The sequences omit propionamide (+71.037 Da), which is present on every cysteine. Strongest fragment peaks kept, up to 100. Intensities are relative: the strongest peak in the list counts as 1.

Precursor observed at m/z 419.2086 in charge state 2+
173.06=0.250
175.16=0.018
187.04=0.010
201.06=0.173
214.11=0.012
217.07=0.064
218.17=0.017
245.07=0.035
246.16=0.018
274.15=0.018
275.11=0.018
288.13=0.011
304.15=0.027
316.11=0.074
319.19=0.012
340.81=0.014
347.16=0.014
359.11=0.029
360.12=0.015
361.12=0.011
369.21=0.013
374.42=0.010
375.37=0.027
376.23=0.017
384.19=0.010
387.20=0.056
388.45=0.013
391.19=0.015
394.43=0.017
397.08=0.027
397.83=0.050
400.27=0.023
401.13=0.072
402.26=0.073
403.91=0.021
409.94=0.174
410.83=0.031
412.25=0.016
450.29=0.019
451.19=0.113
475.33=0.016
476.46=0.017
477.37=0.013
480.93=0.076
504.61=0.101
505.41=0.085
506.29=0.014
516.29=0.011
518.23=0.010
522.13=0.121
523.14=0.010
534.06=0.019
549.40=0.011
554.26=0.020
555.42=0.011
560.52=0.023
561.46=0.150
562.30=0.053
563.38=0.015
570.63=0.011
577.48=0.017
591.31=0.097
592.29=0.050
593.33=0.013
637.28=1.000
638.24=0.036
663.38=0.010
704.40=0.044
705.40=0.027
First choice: SLDAFER
How sure: 99%
Mass error: -0.2 ppm; Share of listed intensity explained: 55%; Bond coverage: 4 of 6; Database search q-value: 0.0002; Observed mass: 836.403 Da
Fragment assignments:
- 304.15: y2
- 451.19: y3
- 522.13: y4
- 637.28: y5
- 201.06: b2
- 316.11: b3
- 387.20: b4
- 173.06: a2
- 359.11: a4
- 409.94: precursor-H2O++
- 523.14: y4 iso1
- 638.24: y5 iso1

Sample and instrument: Conditions of this sample: run type: fraction series; organism: Methanosaeta and Candidatus Velamenicoccus archaeovorus (enrichment culture); material: cells; medium: methanogenic medium with limonene as carbon source; extract: 10 000 S pellet (10kS cells); fraction: gel slice 02. Proteins were subjected to digestion with trypsin. Instrument: LTQ Orbitrap Velos; fragmentation: CID. MS2 resolution: low (0.5 m/z tolerance).